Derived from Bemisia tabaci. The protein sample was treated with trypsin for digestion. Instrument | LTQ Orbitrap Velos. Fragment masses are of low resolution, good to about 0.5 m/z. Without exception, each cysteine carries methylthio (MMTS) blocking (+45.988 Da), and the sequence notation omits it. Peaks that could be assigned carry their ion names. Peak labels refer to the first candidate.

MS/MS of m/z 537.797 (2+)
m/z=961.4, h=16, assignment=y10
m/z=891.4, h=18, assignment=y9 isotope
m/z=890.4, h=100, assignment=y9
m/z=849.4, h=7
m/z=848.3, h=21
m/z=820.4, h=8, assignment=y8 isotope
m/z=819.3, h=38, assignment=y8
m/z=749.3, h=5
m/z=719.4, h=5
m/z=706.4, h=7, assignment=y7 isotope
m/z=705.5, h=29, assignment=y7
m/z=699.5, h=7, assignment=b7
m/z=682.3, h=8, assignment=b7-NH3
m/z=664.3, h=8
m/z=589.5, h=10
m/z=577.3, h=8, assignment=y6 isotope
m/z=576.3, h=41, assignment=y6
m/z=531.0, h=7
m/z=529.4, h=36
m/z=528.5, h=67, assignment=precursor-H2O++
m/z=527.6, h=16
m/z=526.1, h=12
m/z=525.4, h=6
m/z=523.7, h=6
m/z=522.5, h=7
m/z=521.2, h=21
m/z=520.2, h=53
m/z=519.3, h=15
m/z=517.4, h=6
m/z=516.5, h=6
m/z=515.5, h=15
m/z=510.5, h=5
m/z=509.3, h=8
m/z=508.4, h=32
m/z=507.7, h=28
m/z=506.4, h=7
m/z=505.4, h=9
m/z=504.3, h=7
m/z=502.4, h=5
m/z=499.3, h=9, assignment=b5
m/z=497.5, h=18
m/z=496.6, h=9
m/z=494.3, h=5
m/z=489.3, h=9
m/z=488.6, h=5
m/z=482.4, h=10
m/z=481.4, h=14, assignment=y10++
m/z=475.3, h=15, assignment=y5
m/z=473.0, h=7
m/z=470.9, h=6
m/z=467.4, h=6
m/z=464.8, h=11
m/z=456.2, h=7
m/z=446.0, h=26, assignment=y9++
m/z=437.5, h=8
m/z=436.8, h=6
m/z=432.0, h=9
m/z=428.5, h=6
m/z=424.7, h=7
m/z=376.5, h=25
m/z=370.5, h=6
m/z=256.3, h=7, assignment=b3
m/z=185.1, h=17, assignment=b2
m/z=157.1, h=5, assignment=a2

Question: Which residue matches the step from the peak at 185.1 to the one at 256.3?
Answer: The gap amounts to 71.2; the matching residue is alanine (A) at residue mass 71.0.

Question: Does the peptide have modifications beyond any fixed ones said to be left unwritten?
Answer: No modification to report.

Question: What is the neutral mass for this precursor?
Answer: From (m/z − 1.00728) × 2 we get 1073.579 Da.

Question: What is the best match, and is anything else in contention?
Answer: LAANETVSAAK (probable, 90%)

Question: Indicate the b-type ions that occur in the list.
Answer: b2, b3, b5 and b7.